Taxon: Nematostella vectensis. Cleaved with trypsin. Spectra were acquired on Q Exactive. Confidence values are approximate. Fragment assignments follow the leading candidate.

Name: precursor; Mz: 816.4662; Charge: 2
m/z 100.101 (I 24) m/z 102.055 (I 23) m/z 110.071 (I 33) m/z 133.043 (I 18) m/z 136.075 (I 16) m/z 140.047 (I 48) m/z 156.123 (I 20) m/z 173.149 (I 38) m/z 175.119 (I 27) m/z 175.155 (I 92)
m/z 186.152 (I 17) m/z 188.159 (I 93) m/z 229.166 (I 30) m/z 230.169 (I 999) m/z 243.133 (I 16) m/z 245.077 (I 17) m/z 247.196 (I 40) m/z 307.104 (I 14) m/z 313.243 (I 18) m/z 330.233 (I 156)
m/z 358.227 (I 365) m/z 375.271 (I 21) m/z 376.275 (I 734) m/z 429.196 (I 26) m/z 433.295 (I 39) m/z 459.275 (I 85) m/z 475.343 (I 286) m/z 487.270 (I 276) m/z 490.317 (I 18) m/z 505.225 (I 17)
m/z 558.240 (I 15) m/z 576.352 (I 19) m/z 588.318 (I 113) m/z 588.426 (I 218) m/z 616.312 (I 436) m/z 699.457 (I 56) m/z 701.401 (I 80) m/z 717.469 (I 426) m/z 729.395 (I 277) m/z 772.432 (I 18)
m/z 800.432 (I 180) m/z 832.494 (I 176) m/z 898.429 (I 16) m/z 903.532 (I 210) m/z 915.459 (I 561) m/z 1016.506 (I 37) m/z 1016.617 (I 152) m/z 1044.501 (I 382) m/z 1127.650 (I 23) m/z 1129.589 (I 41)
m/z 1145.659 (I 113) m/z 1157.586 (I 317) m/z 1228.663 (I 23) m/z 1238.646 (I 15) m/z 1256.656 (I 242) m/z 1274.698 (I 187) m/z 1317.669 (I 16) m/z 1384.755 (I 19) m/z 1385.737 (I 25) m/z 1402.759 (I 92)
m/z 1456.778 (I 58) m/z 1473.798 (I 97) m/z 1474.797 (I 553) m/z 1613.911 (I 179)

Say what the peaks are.
E immonium at 102.055 | cleaved tag at 230.169 | internal-EL at 243.133 | internal-DE at 245.077 | a1 at 330.233 | b1 at 358.227 | y1 at 376.275 | internal-ELAD at 429.196 | a2 at 459.275 | y2 at 475.343 | b2 at 487.270 | a3 at 588.318 | y3 at 588.426 | b3 at 616.312 | y4-18 at 699.457 | a4 at 701.401 | y4 at 717.469 | b4 at 729.395 | b5 at 800.432 | y5 at 832.494 | b6-17 at 898.429 | y6 at 903.532 | b6 at 915.459 | a7 at 1016.506 | y7 at 1016.617 | b7 at 1044.501 | y8-18 at 1127.650 | a8 at 1129.589 | y8 at 1145.659 | b8 at 1157.586 | a9 at 1228.663 | b9-18 at 1238.646 | b9 at 1256.656 | y9 at 1274.698

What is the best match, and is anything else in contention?
#1 [+229.1629]-QEELADELVK[+229.1629] (firm)

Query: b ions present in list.
b1, b2, b3, b4, b5, b6, b7, b8 and b9.